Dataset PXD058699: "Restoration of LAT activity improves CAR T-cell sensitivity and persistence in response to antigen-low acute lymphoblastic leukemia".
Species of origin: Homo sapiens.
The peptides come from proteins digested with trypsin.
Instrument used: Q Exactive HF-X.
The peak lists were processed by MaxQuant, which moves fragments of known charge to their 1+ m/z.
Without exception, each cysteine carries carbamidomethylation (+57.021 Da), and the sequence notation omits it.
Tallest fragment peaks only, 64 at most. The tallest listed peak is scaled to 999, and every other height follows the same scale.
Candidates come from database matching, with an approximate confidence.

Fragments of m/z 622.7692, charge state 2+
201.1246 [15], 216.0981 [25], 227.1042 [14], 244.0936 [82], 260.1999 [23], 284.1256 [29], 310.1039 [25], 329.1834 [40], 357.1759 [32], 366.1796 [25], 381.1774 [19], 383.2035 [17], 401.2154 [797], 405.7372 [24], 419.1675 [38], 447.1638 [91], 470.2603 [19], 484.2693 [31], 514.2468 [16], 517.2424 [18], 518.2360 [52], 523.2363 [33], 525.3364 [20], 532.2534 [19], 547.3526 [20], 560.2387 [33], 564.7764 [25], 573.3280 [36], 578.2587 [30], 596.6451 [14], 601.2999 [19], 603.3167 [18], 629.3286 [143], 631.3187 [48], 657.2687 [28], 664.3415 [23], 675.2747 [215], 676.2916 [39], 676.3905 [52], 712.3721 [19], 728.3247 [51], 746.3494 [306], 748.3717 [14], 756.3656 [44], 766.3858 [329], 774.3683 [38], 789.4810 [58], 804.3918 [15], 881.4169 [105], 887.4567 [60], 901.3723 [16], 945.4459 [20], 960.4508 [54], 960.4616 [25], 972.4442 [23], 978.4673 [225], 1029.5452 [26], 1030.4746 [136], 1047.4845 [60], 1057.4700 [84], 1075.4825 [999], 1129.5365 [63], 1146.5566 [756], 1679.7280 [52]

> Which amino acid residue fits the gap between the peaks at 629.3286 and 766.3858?
The spacing of 137.0572 matches histidine (H), whose residue mass is 137.0589.

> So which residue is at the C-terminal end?
It is arginine (R).

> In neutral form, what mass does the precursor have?
That works out to 1243.524 Da: (m/z − 1.00728) × 2.

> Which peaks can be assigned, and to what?
401.2154 is y3 +PER, 629.3286 is y5 +LD, 766.3858 is y6 +H, 881.4169 is y7 +D, 978.4673 is y8 +P, 383.2035 is y3-H2O, 748.3717 is y6-H2O, 960.4508 is y8-H2O, 1047.4845 is y9-H3PO4, 381.1774 is b4-H3PO4, 518.2360 is b5-H3PO4, 631.3187 is b6-H3PO4, 746.3494 is b7-H3PO4, 972.4442 is b9-H3PO4, 366.1796 is int(DHL), 578.2587 is int(PDHLD)

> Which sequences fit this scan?
VS[Phospho]PDHLDPER
Certainty: 99%

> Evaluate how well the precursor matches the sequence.
Taking 622.7690 as the calculated m/z, the error equals +0.3 ppm.